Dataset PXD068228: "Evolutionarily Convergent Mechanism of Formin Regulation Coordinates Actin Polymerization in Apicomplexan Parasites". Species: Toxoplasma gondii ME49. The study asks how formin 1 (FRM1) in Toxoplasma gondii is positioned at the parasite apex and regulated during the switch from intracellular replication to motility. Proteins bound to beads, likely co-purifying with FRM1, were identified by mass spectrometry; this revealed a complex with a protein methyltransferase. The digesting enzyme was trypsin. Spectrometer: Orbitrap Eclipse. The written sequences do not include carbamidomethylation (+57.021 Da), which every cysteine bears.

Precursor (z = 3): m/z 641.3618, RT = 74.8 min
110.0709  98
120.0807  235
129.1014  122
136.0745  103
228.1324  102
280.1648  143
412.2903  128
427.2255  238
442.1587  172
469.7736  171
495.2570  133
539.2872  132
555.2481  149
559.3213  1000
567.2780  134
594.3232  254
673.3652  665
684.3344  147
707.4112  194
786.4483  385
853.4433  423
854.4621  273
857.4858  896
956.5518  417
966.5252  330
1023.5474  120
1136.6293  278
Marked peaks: 559.32 -> y5; 280.16 -> y5^2+; 673.37 -> y6 +N; 786.45 -> y7 +L; 857.49 -> y8 +A; 956.55 -> y9 +V; 412.29 -> b4; 853.44 -> b8; 427.23 -> b8^2+; 966.53 -> b9 +L; 1136.63 -> b11 +VA; 469.77 -> y9-H2O^2+; 228.13 -> internal LN; 442.16 -> internal PDND
Possible peptides:
1) LGKLPDNDLVALNPSISR (0.90)
Modified residues: none; Calculated monoisotopic mass: 1921.0633 Da; Mass error: +0.2 ppm; Protein's organism: Toxoplasma gondii; Order not fixed by the main ion series: L1-L4, P5-D8, P14-R18